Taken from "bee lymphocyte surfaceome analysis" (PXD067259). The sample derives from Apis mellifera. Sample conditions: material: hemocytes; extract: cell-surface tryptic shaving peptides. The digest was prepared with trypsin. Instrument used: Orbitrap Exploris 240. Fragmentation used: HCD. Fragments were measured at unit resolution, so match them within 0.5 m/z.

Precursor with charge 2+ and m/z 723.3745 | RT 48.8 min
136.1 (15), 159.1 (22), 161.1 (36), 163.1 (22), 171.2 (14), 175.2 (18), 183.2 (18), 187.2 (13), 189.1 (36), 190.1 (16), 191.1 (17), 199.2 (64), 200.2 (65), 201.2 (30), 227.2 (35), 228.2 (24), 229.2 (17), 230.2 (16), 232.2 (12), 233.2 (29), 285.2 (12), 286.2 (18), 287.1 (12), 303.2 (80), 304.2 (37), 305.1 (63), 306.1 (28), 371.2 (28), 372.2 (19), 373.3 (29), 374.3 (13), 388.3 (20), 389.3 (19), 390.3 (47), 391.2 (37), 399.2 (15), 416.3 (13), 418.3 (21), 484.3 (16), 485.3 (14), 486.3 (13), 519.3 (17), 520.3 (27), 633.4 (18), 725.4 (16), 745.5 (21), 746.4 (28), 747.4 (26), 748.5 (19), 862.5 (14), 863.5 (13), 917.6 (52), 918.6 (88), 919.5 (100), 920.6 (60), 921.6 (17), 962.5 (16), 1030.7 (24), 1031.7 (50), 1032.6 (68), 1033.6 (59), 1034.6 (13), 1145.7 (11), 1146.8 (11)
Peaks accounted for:
y1 +R: 175.2
y2 +G: 232.2
y4 +GT: 390.3
y5 +E: 519.3
y7 +LI: 745.5
y9 +GD: 917.6
y10 +L: 1030.7
b2 +GM: 189.1
b3 +N: 303.2
b4 +I: 416.3
b2-H2O: 171.2
b3-H2O: 285.2
b3-NH3: 286.2
b4-NH3: 399.2
a2: 161.1
a4: 388.3
y4-NH3 or y7 2+: 373.3
Rank 1: GMNILGDLIEGTGR
ID confidence: almost certain, 99%
Modifications: none | Monoisotopic mass: 1444.7344 Da | Share of listed intensity explained: 25% | Protein match: Hexamerin 110 (Hex110, A0A7M6UMR7) | Observed mass: 1444.734 Da | Order not fixed by the main ion series: G1-M2, G6-D7, G11-T12